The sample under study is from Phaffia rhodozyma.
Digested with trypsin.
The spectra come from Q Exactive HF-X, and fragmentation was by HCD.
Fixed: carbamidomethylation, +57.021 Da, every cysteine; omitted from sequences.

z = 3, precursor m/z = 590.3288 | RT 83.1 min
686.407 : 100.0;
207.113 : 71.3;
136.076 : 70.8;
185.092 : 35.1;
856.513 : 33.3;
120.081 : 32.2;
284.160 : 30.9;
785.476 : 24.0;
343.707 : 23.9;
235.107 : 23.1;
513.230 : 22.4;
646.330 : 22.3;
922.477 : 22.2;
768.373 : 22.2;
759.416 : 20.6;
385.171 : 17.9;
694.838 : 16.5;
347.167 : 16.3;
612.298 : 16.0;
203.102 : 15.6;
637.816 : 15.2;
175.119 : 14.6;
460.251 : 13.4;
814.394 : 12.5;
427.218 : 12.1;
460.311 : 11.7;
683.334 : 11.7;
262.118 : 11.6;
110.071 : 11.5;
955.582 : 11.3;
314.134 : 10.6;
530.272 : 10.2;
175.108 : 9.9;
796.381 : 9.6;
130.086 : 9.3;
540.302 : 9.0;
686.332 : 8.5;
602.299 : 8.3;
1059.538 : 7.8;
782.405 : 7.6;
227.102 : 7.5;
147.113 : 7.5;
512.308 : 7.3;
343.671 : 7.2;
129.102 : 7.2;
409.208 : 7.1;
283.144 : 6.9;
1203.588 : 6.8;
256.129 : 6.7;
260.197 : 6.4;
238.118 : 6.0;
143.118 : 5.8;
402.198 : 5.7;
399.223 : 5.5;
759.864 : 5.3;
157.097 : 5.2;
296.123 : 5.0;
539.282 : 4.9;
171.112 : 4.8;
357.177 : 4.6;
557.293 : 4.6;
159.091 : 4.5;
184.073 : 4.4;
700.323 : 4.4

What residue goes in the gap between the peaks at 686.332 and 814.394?
A gap of 128.062 fits glutamine (Q), residue mass 128.059.

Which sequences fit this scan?
TTVPSAEQVAVPESLLK, very high

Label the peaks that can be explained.
mz,ion
147.113,y1 +K
260.197,y2 +L
460.311,y4 +SL
686.407,y6 +PE
343.707,y6^2
785.476,y7 +V
856.513,y8 +A
955.582,y9 +V
203.102,b2 +TT
399.223,b4 +VP
557.293,b6 +SA
686.332,b7 +E
814.394,b8 +Q
129.102,y1-H2O
130.086,y1-NH3
185.092,b2-H2O
284.160,b3-H2O
539.282,b6-H2O
796.381,b8-H2O
175.108,a2
238.118,internal-PSA-H2O
256.129,internal-PSA
296.123,internal-PES-H2O
314.134,internal-PES
357.177,internal-EQV
385.171,internal-PSAE
427.218,internal-PESL
513.230,internal-PSAEQ
540.302,internal-PESLL
612.298,internal-PSAEQV
Looks chimeric with: AYFNAGSHYLWIGDR, 3+, precursor 590.62. Ions: y1 175.119, b2 235.107, y3 347.167, y4 460.251, y5 646.330, y6 759.416, y7 922.477, y8 1059.538, y10 1203.588